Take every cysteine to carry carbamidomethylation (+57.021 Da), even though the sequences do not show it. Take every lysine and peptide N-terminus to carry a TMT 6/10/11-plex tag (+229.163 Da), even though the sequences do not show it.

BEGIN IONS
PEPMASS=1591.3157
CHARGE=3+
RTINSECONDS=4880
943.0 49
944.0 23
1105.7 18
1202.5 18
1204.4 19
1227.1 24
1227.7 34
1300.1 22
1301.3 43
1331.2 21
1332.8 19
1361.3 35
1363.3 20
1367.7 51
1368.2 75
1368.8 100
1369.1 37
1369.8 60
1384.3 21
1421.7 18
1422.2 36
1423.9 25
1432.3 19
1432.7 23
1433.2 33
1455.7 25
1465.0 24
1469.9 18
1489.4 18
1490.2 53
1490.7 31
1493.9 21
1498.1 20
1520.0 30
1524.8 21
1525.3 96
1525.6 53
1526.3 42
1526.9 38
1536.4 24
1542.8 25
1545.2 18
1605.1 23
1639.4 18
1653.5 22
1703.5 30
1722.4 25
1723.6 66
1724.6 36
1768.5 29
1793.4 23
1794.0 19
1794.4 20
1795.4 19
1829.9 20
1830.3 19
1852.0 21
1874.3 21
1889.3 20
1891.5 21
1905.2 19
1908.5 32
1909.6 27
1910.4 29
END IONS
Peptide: NPDGDEEGAWCYVADQPGDFEYCDLNYCEEPVDGDLGDR via the M+1 peak
Probability correct: 50%
Neutral mass: 4770.925 Da (M+1 peak)
Fragment assignments: y26^2+ 1525.3; y23^2+ 1368.2; y9 943.0; y12 1361.3; b15 1908.5; b15 iso1 1909.6; b13 1722.4; b20^2+ 1227.1; y9 iso1 944.0; b14 1793.4; b15-NH3 1891.5; y24^2+ or a11 1432.3; y25^2+ 1489.4

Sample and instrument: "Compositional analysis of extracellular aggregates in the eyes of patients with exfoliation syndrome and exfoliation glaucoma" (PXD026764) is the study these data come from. Source organism: Homo sapiens. Conditions of this sample: material: lens capsule; fraction: 17% acetonitrile elution step. Digestion enzyme: trypsin. The measurements used Orbitrap Fusion as the mass spectrometer and CID for fragmentation. Fragments were measured at unit resolution, so match them within 0.5 m/z.